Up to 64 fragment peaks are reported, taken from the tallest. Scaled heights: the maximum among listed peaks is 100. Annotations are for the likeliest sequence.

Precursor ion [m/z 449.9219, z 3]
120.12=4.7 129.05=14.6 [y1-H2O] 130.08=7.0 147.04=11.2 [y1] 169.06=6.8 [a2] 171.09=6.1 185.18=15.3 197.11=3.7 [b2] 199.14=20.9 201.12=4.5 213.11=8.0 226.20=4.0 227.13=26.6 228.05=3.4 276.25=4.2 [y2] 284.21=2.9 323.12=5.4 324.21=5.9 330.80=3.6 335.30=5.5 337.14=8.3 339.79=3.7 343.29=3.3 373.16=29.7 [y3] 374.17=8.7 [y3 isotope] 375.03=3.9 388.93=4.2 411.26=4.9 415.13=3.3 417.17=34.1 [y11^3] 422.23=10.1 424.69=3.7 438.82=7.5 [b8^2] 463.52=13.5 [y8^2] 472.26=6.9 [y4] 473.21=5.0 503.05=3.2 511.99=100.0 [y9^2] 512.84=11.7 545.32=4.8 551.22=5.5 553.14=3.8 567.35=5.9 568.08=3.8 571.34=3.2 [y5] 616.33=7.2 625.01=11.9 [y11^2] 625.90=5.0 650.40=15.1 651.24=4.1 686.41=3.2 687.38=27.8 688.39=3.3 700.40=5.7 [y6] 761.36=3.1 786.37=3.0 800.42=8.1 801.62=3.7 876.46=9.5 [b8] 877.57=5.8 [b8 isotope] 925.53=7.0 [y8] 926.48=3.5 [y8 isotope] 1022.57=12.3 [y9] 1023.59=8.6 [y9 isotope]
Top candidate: VPEPPKEVVPEK - 99%
Mods: none | Mass error: -0.5 ppm | Share of listed intensity explained: 51% | Backbone bonds with an ion: 10 of 11 | Protein match: Isoform 12 of Titin (TTN, Q8WZ42-12) | Residues: 12150-12161 | Organism: Homo sapiens | Neutral mass: 1346.744 Da

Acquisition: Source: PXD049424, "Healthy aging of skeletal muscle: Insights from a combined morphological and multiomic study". Species: Homo sapiens. Digestion enzyme: trypsin. Fragmentation by HCD; spectra measured on Orbitrap Fusion Lumos. MS2 resolution: low (0.5 m/z tolerance).